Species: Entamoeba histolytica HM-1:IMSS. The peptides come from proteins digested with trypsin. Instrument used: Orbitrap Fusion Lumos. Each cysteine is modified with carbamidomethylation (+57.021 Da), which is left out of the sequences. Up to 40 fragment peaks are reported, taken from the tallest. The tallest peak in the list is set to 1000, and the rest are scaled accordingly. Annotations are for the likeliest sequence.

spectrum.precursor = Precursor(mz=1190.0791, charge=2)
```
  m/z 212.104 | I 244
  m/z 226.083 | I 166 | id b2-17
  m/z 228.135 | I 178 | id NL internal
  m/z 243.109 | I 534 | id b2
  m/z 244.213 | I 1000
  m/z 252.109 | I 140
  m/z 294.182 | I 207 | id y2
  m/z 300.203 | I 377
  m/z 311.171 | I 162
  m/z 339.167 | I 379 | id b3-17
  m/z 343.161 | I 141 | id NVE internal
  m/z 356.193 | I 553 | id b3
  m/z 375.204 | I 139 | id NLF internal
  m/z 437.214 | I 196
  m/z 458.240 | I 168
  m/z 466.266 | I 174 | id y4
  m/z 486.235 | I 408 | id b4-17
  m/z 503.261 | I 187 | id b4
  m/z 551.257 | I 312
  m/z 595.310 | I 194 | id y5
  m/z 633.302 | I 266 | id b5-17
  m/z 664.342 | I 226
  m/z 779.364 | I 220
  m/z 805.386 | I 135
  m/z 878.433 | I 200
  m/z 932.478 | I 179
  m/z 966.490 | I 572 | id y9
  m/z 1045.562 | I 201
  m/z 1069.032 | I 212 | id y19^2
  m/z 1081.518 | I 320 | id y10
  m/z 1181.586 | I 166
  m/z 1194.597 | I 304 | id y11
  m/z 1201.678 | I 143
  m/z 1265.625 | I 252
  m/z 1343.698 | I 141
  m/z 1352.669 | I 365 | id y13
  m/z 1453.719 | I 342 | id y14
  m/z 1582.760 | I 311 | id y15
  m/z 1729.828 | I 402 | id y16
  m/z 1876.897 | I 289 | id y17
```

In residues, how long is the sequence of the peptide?
Peptide length = 21 residues.

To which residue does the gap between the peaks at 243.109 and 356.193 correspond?
Measured gap 113.084 versus residue mass 113.084: a match to leucine or isoleucine (L/I).

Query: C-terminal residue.
Lysine, K.

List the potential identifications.
QNLFFFETSALDGTNVETAFK, probability 0.99